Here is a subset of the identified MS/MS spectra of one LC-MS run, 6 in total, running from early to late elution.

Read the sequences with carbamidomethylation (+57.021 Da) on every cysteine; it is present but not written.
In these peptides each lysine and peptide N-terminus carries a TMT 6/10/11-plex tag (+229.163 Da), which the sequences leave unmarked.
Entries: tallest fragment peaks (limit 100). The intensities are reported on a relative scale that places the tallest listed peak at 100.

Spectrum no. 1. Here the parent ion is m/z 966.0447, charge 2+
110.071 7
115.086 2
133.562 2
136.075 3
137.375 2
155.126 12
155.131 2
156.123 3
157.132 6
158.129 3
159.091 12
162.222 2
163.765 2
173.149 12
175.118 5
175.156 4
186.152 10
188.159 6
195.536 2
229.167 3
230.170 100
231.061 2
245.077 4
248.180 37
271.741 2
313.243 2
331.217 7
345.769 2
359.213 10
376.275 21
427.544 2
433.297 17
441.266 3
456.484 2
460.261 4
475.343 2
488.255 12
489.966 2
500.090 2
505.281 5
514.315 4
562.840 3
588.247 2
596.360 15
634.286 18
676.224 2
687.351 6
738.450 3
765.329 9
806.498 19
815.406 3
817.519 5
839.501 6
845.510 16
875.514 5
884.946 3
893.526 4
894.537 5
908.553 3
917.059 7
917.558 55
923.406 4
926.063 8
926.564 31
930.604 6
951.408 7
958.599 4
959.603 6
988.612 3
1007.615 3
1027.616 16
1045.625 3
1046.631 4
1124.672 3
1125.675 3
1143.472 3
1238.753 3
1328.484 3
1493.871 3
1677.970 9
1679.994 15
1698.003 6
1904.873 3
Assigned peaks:
| m/z | ion |
|---|---|
| 376.275 | y1 +K |
| 433.297 | y2 +G |
| 596.360 | y3 +Y |
| 806.498 | y5 +PI |
| 359.213 | b1 +E |
| 488.255 | b2 +E |
| 845.510 | b3 +K |
| 958.599 | b4 +I |
| 875.514 | y6-H3PO4 |
| 1027.616 | b5-H3PO4 |
| 514.315 | b5-H3PO4^2+ |
| 1124.672 | b6-H3PO4 |
| 562.840 | b6-H3PO4^2+ |
| 331.217 | a1 |
| 460.261 | a2 |
| 817.519 | a3 |
| 930.604 | a4 |
| 917.059 | precursor-H3PO4^2+ |
| 136.075 | immonium Y |
| 230.170 | intact tag |
| 1125.675 | b6-H3PO4 M+1 |
Peptide call: EEKIS[Phospho]PIYGK, almost certain, 99%
Modified residues: phosphorylation on S5
Elemental formula: C77[13C]12H147N15[15N]3O26P
Calculated monoisotopic mass: 1930.0785 Da
Precursor mass error: -1.9 ppm
Bond coverage: 8 of 9
Taxon: Homo sapiens

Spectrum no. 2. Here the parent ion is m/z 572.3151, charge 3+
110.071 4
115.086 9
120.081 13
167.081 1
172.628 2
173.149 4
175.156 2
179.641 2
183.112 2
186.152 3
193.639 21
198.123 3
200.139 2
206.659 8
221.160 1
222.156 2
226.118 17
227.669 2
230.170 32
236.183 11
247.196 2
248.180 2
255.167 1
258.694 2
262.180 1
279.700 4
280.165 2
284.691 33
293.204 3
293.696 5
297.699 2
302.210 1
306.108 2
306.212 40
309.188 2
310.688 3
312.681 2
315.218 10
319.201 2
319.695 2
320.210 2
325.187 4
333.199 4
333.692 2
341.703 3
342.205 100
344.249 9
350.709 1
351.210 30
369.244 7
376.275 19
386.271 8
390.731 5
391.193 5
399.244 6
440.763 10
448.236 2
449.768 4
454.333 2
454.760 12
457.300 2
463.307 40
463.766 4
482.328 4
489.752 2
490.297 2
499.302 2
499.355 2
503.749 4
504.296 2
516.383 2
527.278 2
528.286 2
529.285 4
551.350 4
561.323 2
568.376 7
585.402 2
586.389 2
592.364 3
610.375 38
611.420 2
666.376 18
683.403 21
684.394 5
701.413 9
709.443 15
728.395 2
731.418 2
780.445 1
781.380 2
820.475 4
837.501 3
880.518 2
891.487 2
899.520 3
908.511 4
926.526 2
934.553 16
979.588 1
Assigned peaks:
| m/z | ion |
|---|---|
| 376.275 | y1 +K |
| 463.307 | y2 +S |
| 610.375 | y3 +F |
| 709.443 | y4 +V |
| 837.501 | y5 +Q |
| 934.553 | y6 +P |
| 386.271 | b1 +R |
| 193.639 | b1^2+ |
| 499.355 | b2 +I |
| 781.380 | b4 +S[Phospho]D |
| 391.193 | b4^2+ |
| 503.749 | b6^2+ +PQ |
| 592.364 | y3-H2O |
| 820.475 | y5-NH3 |
| 482.328 | b2-NH3 |
| 568.376 | b3-H3PO4 |
| 284.691 | b3-H3PO4^2+ |
| 683.403 | b4-H3PO4 |
| 342.205 | b4-H3PO4^2+ |
| 390.731 | b5-H3PO4^2+ |
| 908.511 | b6-H3PO4 |
| 454.760 | b6-H3PO4^2+ |
| 504.296 | b7-H3PO4^2+ |
| 198.123 | int. PQ-CO |
| 226.118 | int. PQ |
| 325.187 | int. PQV |
| 120.081 | immonium F |
| 230.170 | intact tag |
Peptide call: RIS[Phospho]DPQVFSK, almost certain, 99%
Modified residues: phosphorylation on S3
Elemental formula: C68[13C]8H126N17[15N]2O23P
Calculated monoisotopic mass: 1713.9221 Da
Precursor mass error: +0.8 ppm
Bond coverage: 8 of 9
Taxon: Homo sapiens

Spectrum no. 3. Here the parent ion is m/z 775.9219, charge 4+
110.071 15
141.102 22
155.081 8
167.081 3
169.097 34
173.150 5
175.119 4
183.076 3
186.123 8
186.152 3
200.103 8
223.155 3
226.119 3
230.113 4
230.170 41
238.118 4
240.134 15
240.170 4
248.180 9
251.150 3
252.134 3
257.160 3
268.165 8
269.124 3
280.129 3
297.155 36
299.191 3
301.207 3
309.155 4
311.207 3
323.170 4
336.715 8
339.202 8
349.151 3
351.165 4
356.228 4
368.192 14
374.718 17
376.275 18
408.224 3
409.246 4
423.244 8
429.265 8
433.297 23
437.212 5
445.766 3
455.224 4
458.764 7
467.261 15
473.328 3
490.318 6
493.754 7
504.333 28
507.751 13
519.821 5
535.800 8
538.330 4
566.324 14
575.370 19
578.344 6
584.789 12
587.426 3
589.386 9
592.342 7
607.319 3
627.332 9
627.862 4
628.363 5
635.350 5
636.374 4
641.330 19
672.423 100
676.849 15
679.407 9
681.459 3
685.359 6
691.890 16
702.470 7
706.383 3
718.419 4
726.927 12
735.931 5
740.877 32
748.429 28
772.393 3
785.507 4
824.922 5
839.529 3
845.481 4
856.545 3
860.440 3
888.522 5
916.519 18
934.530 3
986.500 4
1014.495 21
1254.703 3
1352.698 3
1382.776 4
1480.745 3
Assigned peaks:
| m/z | ion |
|---|---|
| 376.275 | y1 +K |
| 433.297 | y2 +G |
| 504.333 | y3 +A |
| 575.370 | y4 +A |
| 672.423 | y5 +P |
| 336.715 | y5^2+ |
| 785.507 | y6 +I |
| 856.545 | y7 +A |
| 726.927 | y14^2+ |
| 301.207 | b1 +A |
| 429.265 | b2 +Q |
| 566.324 | b3 +H |
| 679.407 | b4 +L |
| 1014.495 | b7 +S[Phospho]PA |
| 507.751 | b7^2+ |
| 584.789 | b9^2+ +PG |
| 641.330 | b10^2+ +L |
| 1352.698 | b11 +A |
| 676.849 | b11^2+ |
| 1480.745 | b12 +Q |
| 740.877 | b12^2+ |
| 824.922 | b14^2+ +PA |
| 860.440 | b15^2+ +A |
| 748.429 | b5-H3PO4 |
| 374.718 | b5-H3PO4^2+ |
| 845.481 | b6-H3PO4 |
| 423.244 | b6-H3PO4^2+ |
| 916.519 | b7-H3PO4 |
| 458.764 | b7-H3PO4^2+ |
| 535.800 | b9-H3PO4^2+ |
| 592.342 | b10-H3PO4^2+ |
| 1254.703 | b11-H3PO4 |
| 627.862 | b11-H3PO4^2+ |
| 1382.776 | b12-H3PO4 |
| 691.890 | b12-H3PO4^2+ |
| 538.330 | a3 |
| 986.500 | a7 |
| 141.102 | int. PA-CO |
| 155.081 | int. PG |
| 169.097 | int. PA |
| 200.103 | int. AQ |
| 223.155 | int. HL-CO |
| 226.119 | int. QP |
| 230.113 | int. ASA |
| 240.134 | int. PAA |
| 251.150 | int. HL |
| 268.165 | int. PGL |
| 297.155 | int. AQP |
| 323.170 | int. PAPG |
| 339.202 | int. APGL |
| 368.192 | int. AQPA |
| 408.224 | int. PAAPA |
| 455.224 | int. PAQAS |
| 467.261 | int. PGLAQ |
| 110.071 | immonium H |
| 230.170 | intact tag |
| 628.363 | b11-H3PO4^2+ M+1 |
Peptide call: AQHLS[Phospho]PAPGLAQPAAPAQASAAIPAAGK, almost certain, 99%
Modified residues: phosphorylation on S5
Elemental formula: C129[13C]8H225N36[15N]2O41P
Calculated monoisotopic mass: 3099.6636 Da
Precursor mass error: -1.6 ppm
Bond coverage: 18 of 27
Taxon: Homo sapiens

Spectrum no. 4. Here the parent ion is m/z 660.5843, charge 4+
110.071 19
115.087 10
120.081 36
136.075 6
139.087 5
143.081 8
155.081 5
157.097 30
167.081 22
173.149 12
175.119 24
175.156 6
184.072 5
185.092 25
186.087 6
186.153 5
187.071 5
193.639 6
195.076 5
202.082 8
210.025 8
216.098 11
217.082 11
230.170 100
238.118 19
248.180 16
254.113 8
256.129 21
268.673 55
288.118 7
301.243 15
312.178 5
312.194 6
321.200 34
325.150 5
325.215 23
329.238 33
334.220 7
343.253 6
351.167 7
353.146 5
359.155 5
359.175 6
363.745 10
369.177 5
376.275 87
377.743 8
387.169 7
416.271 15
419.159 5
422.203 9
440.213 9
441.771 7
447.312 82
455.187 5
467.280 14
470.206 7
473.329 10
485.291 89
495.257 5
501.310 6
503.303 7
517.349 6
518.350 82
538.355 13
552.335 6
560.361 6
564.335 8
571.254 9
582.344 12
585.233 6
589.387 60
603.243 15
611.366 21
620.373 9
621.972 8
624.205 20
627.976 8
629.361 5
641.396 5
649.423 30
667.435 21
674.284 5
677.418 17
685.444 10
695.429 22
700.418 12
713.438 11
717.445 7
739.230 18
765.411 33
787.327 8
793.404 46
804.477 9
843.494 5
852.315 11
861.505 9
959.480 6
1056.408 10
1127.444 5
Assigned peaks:
| m/z | ion |
|---|---|
| 376.275 | y1 +K |
| 447.312 | y2 +A |
| 518.350 | y3 +A |
| 589.387 | y4 +A |
| 717.445 | y5 +Q |
| 804.477 | y6 +S |
| 329.238 | b1 +V |
| 416.271 | b2 +S |
| 793.404 | b5 +S[Phospho]PL |
| 700.418 | y5-NH3 |
| 485.291 | b3-H3PO4 |
| 582.344 | b4-H3PO4 |
| 695.429 | b5-H3PO4 |
| 959.480 | b7-H2O |
| 301.243 | a1 |
| 765.411 | a5 |
| 238.118 | int. PSA-H2O |
| 256.129 | int. PSA |
| 288.118 | int. TDA |
| 359.155 | int. TDAA |
| 369.177 | int. PSPS |
| 387.169 | int. PSAM |
| 419.159 | int. AMTD |
| 440.213 | int. PSPSA |
| 571.254 | int. PSPSAM |
| 603.243 | int. PSAMTD |
| 230.170 | intact tag |
Peptide call: VSS[Phospho]PLPSPSAMTDAANSQAAAK, highly likely, 90%; or VSSPLPS[Phospho]PSAMTDAANSQAAAK, less likely, 5%
These differ only in where the modification sits.
Modified residues: phosphorylation on S3
Elemental formula: C103[13C]8H186N27[15N]2O40PS
Calculated monoisotopic mass: 2638.3079 Da
Precursor mass error: +0.1 ppm
Bond coverage: 9 of 21
Taxon: Homo sapiens

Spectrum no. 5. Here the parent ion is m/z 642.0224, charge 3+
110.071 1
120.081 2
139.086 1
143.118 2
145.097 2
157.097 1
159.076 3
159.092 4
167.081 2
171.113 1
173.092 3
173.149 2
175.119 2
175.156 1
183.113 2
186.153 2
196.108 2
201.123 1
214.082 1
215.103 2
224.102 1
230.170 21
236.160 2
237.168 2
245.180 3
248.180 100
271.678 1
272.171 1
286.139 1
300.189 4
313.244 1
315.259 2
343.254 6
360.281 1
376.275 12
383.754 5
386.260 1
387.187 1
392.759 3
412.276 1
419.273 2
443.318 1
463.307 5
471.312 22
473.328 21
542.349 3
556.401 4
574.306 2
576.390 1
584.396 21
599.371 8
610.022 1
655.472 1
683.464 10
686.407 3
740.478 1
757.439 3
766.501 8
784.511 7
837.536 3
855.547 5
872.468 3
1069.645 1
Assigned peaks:
| m/z | ion |
|---|---|
| 376.275 | y1 +K |
| 473.328 | y2 +P |
| 237.168 | y2^2+ |
| 343.254 | b1 +I |
| 471.312 | b2 +Q |
| 584.396 | b3 +I |
| 683.464 | b4 +V |
| 784.511 | b5 +T |
| 855.547 | b6 +A |
| 1069.645 | b8 +VD |
| 542.349 | y3-H3PO4 |
| 271.678 | y3-H3PO4^2+ |
| 599.371 | y4-H3PO4 |
| 300.189 | y4-H3PO4^2+ |
| 686.407 | y5-H3PO4 |
| 757.439 | y6-H3PO4 |
| 872.468 | y7-H3PO4 |
| 766.501 | b5-H2O |
| 837.536 | b6-H2O |
| 315.259 | a1 |
| 443.318 | a2 |
| 556.401 | a3 |
| 655.472 | a4 |
| 143.118 | int. AV-CO |
| 145.097 | int. TA-CO |
| 159.076 | int. AS |
| 171.113 | int. AV |
| 173.092 | int. TA |
| 183.113 | int. VT-H2O |
| 201.123 | int. VT |
| 215.103 | int. VD |
| 286.139 | int. AVD |
| 387.187 | int. TAVD |
| 230.170 | intact tag |
Peptide call: IQIVTAVDASGS[Phospho]PK, almost certain, 99%
Modified residues: phosphorylation on S12
Elemental formula: C76[13C]8H145N18[15N]2O28P
Calculated monoisotopic mass: 1923.0484 Da
Precursor mass error: -1.6 ppm
Bond coverage: 9 of 13
Taxon: Homo sapiens

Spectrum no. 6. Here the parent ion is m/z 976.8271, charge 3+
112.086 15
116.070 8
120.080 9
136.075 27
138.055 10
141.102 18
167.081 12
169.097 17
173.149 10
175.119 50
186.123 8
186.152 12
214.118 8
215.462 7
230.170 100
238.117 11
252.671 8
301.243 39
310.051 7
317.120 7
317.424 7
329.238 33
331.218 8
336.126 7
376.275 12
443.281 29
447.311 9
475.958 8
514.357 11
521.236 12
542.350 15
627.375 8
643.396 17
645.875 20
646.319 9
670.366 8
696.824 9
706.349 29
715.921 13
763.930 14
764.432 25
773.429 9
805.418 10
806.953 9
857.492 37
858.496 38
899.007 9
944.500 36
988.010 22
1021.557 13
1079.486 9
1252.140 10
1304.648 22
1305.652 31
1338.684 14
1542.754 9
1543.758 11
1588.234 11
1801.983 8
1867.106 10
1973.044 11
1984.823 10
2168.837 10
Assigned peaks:
| m/z | ion |
|---|---|
| 175.119 | y1 +R |
| 706.349 | y6 |
| 805.418 | y7 +V |
| 1304.648 | y12 |
| 329.238 | b1 +V |
| 443.281 | b2 +N |
| 542.350 | b3 +V |
| 643.396 | b4 +T |
| 857.492 | b6 +VD |
| 521.236 | y4-NH3 |
| 763.930 | b12-H3PO4^2+ |
| 301.243 | a1 |
| 514.357 | a3 |
| 112.086 | immonium R-NH3 |
| 120.080 | immonium F |
| 136.075 | immonium Y |
| 230.170 | intact tag |
| 764.432 | b12-H3PO4^2+ M+1 |
| 858.496 | b6 M+1 |
| 1305.652 | y12 M+1 |
Peptide call: VNVTVDYIRPAS[Phospho]PATETVPAFSER, highly likely, 85%
Modified residues: phosphorylation on S12
Elemental formula: C124[13C]4H204N32[15N]O43P
Calculated monoisotopic mass: 2927.4633 Da
Precursor mass error: -1.3 ppm
Bond coverage: 9 of 23
Taxon: Homo sapiens

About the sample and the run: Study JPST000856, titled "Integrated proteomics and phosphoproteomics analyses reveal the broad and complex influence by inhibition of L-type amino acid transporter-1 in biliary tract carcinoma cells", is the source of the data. Taxonomy: Homo sapiens. Four biliary tract cancer cell lines were treated with the LAT1-specific inhibitor JPH203 to examine changes in protein expression and phosphorylation signalling. Treated and control samples of each cell line were labelled with tandem mass tags and analysed as whole proteome and as IMAC-enriched phosphoproteome, each labelled set split into several fractions. Recorded for this sample: strain: HuCCT1; material: biliary tract cancer cells; extract: IMAC phosphopeptide enrichment. Peptides were produced with trypsin as the protease. What were the spectra measured on? Q Exactive.